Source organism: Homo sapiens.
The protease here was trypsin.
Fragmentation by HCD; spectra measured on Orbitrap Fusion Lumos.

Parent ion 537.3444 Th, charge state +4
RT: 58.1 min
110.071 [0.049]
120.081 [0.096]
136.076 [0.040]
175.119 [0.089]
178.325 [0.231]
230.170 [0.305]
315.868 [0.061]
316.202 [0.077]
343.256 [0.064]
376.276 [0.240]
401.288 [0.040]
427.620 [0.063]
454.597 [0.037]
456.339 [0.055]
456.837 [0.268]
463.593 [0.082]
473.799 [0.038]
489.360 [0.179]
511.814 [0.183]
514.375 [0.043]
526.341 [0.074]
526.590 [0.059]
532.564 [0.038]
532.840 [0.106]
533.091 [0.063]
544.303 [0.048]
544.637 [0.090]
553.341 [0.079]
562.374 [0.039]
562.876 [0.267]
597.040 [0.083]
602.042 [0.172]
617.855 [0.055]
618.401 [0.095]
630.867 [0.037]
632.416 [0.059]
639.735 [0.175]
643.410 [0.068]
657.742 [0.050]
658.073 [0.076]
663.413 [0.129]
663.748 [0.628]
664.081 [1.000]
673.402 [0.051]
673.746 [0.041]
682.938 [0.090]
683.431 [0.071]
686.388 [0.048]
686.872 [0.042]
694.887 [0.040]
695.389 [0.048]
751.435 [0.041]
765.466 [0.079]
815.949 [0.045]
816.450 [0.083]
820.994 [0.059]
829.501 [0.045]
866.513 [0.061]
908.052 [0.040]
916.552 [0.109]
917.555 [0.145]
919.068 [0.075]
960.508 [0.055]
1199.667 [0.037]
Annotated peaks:
- 376.276: y1
- 489.360: y2
- 618.401: y3
- 765.466: y4
- 866.513: y5
- 511.814: y6²⁺
- 617.855: y8²⁺
- 602.042: y11³⁺
- 343.256: b1
- 456.339: b2
- 456.837: b4²⁺
- 562.876: b6²⁺
- 427.620: b7³⁺
- 829.501: b10²⁺
- 553.341: b10³⁺
- 632.416: b7-NH3²⁺
- 682.938: b8-NH3²⁺
- 820.994: b10-NH3²⁺
- 532.840: precursor-H2O⁴⁺
- 533.091: precursor-NH3⁴⁺
- 120.081: immonium F
- 230.170: intact tag
Potential peptides:
#1 [TMT6plex]-ILVK[TMT6plex]PDRTFEIK[TMT6plex] (firm, 99%)
Modified residues: a TMT 6/10/11-plex tag on the N-terminus, a TMT 6/10/11-plex tag on K4 and a TMT 6/10/11-plex tag on K12 | Elemental formula: C92[13C]12H175N20[15N]3O24 | Theoretical neutral mass: 2145.3494 Da | Precursor error: -0.4 ppm | Cleavages seen: 9 of 11 | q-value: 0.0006 | From protein: Large ribosomal subunit protein uL11m (MRPL11, Q9Y3B7)